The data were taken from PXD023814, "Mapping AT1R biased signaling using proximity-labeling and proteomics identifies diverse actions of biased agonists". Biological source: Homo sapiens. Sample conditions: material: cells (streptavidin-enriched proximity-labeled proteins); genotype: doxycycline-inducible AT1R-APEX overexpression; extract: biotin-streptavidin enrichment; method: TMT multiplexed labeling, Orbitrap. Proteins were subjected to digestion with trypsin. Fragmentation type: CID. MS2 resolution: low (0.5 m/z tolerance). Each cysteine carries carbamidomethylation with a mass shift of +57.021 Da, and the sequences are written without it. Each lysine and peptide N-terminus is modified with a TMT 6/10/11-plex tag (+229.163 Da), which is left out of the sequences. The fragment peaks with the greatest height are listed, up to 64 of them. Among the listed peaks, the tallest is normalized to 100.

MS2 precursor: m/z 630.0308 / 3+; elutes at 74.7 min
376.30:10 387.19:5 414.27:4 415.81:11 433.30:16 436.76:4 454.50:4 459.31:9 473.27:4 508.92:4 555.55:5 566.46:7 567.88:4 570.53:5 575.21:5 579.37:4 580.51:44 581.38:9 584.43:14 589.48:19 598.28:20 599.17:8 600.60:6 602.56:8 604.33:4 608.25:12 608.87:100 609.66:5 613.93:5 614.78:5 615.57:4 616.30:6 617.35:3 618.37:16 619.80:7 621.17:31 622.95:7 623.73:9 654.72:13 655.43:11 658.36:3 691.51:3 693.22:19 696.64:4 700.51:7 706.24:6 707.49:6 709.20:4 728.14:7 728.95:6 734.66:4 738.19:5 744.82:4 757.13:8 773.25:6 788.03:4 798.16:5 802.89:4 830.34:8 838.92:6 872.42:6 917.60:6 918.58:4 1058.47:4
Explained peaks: 376.30 -> y1 | 433.30 -> y2 | 580.51 -> y3 | 693.22 -> y4 | 917.60 -> y6 | 459.31 -> y6²⁺ | 508.92 -> y7²⁺ | 414.27 -> b2 | 872.42 -> b6 | 1058.47 -> b8 | 598.28 -> b9²⁺ | 654.72 -> b10²⁺ | 608.25 -> b4-H2O | 589.48 -> b9-H2O²⁺ | 415.81 -> y5²⁺ or y9-H2O³⁺ | 581.38 -> y3 M+1 | 918.58 -> y6 M+1
Proposed peptides:
1) ALPDM[Oxidation]VVSHLFGK	98%
Modifications: oxidation on M5; Molecular formula: C81[13C]8H144N18[15N]2O22S; Calculated monoisotopic mass: 1887.0694 Da; Mass error: +0.6 ppm; Intensity explained: 35%; Cleavages seen: 8 of 12; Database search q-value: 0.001; Measured neutral mass: 1887.071 Da